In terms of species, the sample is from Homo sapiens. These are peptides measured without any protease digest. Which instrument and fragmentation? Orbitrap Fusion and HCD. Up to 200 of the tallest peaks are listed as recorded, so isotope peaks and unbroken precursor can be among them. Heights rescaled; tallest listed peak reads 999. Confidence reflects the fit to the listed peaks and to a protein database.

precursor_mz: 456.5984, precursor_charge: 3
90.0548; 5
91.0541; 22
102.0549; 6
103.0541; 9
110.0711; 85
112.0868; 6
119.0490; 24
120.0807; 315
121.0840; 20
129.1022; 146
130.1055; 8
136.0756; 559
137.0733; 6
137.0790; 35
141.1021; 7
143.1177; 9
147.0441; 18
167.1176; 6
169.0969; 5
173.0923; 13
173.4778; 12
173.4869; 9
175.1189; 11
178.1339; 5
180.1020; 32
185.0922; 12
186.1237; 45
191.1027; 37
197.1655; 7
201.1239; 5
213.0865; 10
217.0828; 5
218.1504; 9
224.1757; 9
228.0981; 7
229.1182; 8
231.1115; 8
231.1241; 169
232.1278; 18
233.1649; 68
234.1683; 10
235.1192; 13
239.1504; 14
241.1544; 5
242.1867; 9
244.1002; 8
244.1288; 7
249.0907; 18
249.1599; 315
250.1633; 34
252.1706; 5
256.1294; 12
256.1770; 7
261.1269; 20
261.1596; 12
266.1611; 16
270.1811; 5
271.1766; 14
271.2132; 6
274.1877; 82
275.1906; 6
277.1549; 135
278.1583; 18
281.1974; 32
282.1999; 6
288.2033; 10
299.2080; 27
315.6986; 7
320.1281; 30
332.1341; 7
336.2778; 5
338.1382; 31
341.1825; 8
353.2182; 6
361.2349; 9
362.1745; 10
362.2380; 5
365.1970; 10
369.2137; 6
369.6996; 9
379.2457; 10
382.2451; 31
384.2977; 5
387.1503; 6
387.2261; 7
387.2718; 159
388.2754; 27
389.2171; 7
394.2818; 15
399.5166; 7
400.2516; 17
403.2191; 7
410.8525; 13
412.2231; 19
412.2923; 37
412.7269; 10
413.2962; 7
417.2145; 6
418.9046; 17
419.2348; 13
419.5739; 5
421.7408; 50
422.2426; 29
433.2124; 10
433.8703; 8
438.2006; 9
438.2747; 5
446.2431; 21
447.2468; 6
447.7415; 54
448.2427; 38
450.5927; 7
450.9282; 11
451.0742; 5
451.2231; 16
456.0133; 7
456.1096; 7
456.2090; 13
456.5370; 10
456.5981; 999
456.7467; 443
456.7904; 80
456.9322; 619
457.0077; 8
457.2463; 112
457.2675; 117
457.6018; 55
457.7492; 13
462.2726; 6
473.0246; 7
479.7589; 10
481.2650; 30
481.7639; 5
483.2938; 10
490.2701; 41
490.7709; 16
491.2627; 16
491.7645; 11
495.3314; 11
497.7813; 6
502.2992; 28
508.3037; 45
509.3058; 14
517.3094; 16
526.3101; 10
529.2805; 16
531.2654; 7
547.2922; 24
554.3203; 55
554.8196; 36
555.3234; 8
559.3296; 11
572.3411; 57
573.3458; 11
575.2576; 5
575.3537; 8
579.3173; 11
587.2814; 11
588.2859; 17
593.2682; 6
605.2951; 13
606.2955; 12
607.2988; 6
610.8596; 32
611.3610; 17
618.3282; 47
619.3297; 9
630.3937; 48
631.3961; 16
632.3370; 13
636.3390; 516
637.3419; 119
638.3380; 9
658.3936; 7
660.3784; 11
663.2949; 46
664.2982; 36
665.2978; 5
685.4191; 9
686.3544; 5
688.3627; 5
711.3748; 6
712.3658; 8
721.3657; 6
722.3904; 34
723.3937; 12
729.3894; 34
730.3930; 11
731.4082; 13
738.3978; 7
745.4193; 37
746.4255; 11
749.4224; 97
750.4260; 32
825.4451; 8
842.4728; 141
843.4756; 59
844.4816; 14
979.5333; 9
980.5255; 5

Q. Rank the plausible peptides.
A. FLKHPDKDVRL
Probability correct: 99%

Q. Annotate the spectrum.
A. 110.0711 = imm(H), 112.0868 = imm(R-NH3), 120.0807 = imm(F), 121.0840 = imm(F) isotope, 186.1237 = b3-H2O++, 233.1649 = a2, 234.1683 = a2 isotope, 261.1596 = b2, 271.1766 = y2-NH3, 288.2033 = y2, 315.6986 = y5++, 341.1825 = int PDK, 369.6996 = b6++, 379.2457 = int LKH, 387.2718 = y3, 388.2754 = y3 isotope, 421.7408 = y7++, 422.2426 = y7++ isotope, 450.5927 = p-H2O+++, 456.2090 = int PDKD, 456.5981 = p+++, 456.9322 = p+++ isotope, 457.2675 = p+++ 2nd isotope, 457.6018 = p+++ 3rd isotope, 481.2650 = y8-H2O++, 481.7639 = y8-H2O++ isotope, 490.2701 = y8++, 490.7709 = y8++ isotope, 491.2627 = b8++, 491.7645 = b8++ isotope, 502.2992 = y4, 508.3037 = b4-H2O, 509.3058 = b4-H2O isotope, 526.3101 = b4, 554.3203 = y9++, 554.8196 = y9++ isotope, 555.3234 = y9++ 2nd isotope, 610.8596 = y10++, 611.3610 = y10++ isotope, 630.3937 = y5, 631.3961 = y5 isotope, 711.3748 = int PDKDVR, 721.3657 = b6-NH3, 738.3978 = b6, 745.4193 = y6, 746.4255 = y6 isotope, 825.4451 = y7-NH3, 842.4728 = y7, 843.4756 = y7 isotope, 844.4816 = y7 2nd isotope, 979.5333 = y8
Probably mixed in: YLGKIM[Oxidation]TA, 2+, precursor 456.75. Ions: 90.0548 = y1, 191.1027 = y2, 277.1549 = b2, 338.1382 = y3, 451.2231 = y4, 462.2726 = b4, 575.3537 = b5, 579.3173 = y5, 636.3390 = y6, 722.3904 = b6, 749.4224 = y7